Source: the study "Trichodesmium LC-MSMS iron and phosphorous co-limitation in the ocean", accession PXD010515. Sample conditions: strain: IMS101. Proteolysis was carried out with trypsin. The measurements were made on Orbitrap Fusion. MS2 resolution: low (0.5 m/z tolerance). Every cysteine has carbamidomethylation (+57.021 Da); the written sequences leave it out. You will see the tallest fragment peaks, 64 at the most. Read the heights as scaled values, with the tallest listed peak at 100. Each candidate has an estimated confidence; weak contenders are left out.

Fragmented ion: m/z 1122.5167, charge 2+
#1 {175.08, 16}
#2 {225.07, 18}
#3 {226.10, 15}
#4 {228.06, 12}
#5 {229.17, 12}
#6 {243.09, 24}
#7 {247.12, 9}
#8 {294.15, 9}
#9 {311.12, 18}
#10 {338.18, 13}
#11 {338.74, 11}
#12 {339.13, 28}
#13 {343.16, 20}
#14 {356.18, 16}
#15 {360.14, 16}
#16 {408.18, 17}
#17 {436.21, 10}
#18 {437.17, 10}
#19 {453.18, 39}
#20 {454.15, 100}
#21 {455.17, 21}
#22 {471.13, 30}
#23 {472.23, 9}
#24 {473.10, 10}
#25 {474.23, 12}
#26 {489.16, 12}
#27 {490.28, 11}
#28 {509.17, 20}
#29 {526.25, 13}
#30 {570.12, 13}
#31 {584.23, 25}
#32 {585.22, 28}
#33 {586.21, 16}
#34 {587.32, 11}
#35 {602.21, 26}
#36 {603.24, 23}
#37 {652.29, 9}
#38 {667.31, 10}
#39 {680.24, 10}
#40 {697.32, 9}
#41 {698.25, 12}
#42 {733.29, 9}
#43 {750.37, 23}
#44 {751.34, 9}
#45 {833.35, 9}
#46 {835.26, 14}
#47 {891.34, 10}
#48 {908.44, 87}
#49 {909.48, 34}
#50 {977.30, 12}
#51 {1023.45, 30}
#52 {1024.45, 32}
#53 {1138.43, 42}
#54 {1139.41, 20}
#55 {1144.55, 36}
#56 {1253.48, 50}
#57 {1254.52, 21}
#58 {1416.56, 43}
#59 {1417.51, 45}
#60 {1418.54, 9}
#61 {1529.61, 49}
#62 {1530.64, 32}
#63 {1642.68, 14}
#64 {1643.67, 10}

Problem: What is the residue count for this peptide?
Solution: Peptide length = 19 residues.

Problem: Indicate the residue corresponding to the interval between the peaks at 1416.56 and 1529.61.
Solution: A gap of 113.05 fits leucine or isoleucine (L/I), residue mass 113.08.

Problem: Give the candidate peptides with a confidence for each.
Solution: QNIDMILYDDDGTFLNNSR
How sure: 0.99

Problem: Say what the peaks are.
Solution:
454.15  b4-NH3
908.44  y8
1253.48  y11
1529.61  y13
1417.51  y12 M+1
1416.56  y12
1138.43  y10
453.18  b4-H2O
909.48  y8 M+1
1530.64  y13 M+1
1023.45  y9
471.13  b4
585.22  b5-NH3 or y5-H2O
339.13  b3-NH3
602.21  b5
584.23  b5-H2O
243.09  b2
750.37  y6
603.24  y5
455.17  b4-NH3 M+1
1254.52  y11 M+1
1139.41  y10 M+1
225.07  b2-H2O
356.18  b3
175.08  y1
1642.68  y14
338.18  b3-H2O
698.25  b6-NH3
473.10  y4-NH3
891.34  y8-NH3
1643.67  y14 M+1
733.29  y6-NH3
751.34  y6 M+1
833.35  y7-H2O
697.32  b6-H2O

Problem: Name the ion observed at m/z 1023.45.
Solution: It is y9 at m/z 1023.45: the last 9 residues (DGTFLNNSR), charge 1+.

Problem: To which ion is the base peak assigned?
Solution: Ion b4-NH3 is the peak at m/z 454.15: the first 4 residues (QNID), charge 1+ after loss of ammonia.

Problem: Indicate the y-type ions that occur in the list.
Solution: y1, y5, y6, y8, y9, y10, y11, y12, y13 and y14.

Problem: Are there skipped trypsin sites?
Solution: None were missed.